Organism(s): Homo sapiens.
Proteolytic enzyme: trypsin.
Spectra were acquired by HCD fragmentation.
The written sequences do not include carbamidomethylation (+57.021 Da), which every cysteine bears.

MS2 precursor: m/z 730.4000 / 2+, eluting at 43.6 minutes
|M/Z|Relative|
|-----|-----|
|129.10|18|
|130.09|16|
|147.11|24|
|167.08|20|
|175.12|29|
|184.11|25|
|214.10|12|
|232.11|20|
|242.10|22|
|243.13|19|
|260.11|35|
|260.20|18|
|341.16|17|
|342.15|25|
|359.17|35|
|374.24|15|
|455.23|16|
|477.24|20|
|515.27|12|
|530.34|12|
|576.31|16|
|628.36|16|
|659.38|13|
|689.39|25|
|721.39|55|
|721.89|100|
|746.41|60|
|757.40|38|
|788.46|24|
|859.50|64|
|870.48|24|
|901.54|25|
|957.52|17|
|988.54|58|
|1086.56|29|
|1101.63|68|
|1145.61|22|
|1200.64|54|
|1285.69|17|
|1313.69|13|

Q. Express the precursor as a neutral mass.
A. 1458.785 Da, found by subtracting 1.00728 from the m/z and multiplying the difference by 2.

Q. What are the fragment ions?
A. 175.12 is y1, 530.34 is y4, 659.38 is y5, 746.41 is y6, 859.50 is y7, 988.54 is y8, 1101.63 is y9, 260.11 is b2, 359.17 is b3, 242.10 is b2-H2O, 341.16 is b3-H2O, 342.15 is b3-NH3, 455.23 is b4-NH3, 232.11 is a2, 721.39 is precursor-H2O++, 721.89 is precursor-NH3++, 243.13 is internal-LE

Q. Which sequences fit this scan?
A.
* QMVLELSENLKR: confident